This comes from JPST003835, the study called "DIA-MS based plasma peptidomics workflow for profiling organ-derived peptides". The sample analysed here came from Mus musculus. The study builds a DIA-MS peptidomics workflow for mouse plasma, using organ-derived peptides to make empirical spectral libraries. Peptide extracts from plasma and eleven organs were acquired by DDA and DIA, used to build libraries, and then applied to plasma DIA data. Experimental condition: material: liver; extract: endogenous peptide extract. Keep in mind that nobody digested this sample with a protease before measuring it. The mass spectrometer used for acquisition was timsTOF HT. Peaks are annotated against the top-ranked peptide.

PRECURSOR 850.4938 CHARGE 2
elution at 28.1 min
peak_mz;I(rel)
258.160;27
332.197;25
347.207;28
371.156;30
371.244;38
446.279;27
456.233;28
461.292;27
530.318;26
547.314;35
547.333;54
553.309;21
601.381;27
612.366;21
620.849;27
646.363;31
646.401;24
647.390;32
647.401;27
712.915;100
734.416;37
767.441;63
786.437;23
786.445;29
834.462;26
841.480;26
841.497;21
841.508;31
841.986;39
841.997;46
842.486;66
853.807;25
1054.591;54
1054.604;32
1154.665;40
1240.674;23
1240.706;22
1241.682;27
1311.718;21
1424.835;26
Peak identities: 258.160 is b2-H2O, 332.197 is FLA internal, 371.244 is b3-H2O, 547.333 is b5, 553.309 is y4, 620.849 is y11++, 646.401 is b6, 712.915 is y13++, 767.441 is y6, 786.445 is y14++, 834.462 is b8, 841.480 is p-H2O++, 841.986 is p-NH3++, 842.486 is p-NH3++ 13C, 1054.591 is y9, 1240.674 is y11, 1241.682 is y11 13C, 1311.718 is y12, 1424.835 is y13
Peptide call: KFLASVSTVLTSKYR
Posterior probability: 50%
Alternative assignments: KFIASVSTVLTSKYR (prob. 50%)
Neutral mass: 1698.973 Da